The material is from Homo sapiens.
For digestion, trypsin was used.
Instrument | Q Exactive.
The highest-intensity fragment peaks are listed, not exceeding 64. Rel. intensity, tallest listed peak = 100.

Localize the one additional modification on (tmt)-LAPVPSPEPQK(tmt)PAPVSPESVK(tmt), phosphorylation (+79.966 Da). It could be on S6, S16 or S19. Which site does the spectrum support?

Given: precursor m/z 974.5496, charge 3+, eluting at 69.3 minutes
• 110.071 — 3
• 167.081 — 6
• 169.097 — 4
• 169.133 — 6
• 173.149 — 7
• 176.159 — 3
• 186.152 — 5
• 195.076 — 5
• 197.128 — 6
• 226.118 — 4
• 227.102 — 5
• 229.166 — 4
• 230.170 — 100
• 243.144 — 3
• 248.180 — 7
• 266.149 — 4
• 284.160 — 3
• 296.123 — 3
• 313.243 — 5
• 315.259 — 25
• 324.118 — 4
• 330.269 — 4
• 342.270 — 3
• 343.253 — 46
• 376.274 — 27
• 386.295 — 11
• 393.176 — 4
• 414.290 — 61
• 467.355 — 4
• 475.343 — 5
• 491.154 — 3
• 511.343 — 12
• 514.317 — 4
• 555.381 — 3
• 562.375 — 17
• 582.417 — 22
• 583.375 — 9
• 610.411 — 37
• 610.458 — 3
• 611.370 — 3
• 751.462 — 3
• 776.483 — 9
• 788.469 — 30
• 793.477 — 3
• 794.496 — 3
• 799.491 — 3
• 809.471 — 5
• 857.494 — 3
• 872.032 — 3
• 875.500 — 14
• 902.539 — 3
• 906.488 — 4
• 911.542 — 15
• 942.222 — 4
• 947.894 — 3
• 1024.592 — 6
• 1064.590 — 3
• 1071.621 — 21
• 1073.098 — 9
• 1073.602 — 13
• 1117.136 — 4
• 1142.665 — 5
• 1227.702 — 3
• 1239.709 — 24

The location is S6: (tmt)-LAPVPS(ph)PEPQK(tmt)PAPVSPESVK(tmt). Localization to S6 is in line with y13++ at 911.542, y8 at 1071.621 and y10 at 1239.709; localization to S16 is not. The fragment evidence, y5 at 788.469, y8 at 1071.621 and y10 at 1239.709, agrees with S6 but not with S19.

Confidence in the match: near certain, 99%
Assignments: 169.097 internal-AP | 169.133 internal-PV-CO | 197.128 internal-PV | 226.118 internal-PQ | 227.102 internal-PE | 230.170 tag ion | 266.149 internal-PAP | 284.160 internal-PVS | 315.259 a1 | 343.253 b1 | 376.274 y1 | 386.295 a2 | 414.290 b2 | 475.343 y2 | 491.154 internal-PS(ph)PE | 511.343 b3 | 562.375 y3 | 582.417 a4 | 583.375 internal-PQK(tmt) | 610.411 b4 | 751.462 internal-PQK(tmt)PA | 776.483 b6-H3PO4 | 788.469 y5 | 809.471 internal-PEPQK(tmt) | 857.494 y6-H2O | 875.500 y6 | 902.539 y13-H2O++ | 911.542 y13++ | 1024.592 y15++ | 1071.621 y8 | 1142.665 y9 | 1239.709 y10